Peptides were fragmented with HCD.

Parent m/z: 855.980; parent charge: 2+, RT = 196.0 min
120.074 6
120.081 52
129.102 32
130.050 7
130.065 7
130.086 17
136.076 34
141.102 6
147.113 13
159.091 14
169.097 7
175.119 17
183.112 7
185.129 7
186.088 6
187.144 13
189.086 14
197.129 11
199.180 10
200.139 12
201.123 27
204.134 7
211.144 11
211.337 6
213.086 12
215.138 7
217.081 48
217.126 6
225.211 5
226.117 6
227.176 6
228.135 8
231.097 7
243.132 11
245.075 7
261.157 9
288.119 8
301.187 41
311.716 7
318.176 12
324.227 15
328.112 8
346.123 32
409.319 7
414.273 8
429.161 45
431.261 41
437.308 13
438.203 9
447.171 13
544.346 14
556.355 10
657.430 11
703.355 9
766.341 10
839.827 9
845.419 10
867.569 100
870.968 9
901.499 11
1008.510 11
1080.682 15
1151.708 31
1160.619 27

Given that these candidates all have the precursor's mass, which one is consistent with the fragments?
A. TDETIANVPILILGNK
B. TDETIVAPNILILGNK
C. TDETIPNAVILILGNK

Option A, TDETIANVPILILGNK.

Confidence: 99%
Fragment annotation: y1 147.113 | y2 261.157 | y3 318.176 | y4 431.261 | y5 544.346 | y6 657.430 | y8 867.569 | y10 1080.682 | y11 1151.708 | b2 217.081 | b3 346.123 | b4 447.171 | y1-H2O 129.102 | y1-NH3 130.086 | b3-H2O 328.112 | b4-H2O 429.161 | a2 189.086 | internal-IA 185.129 | internal-AN 186.088 | internal-TI-CO 187.144 | internal-VP 197.129 | internal-IL-CO 199.180 | internal-PI 211.144 | internal-ET-H2O 213.086 | internal-TI 215.138 | internal-IL 227.176 | internal-ET 231.097 | internal-DE 245.075 | internal-PIL 324.227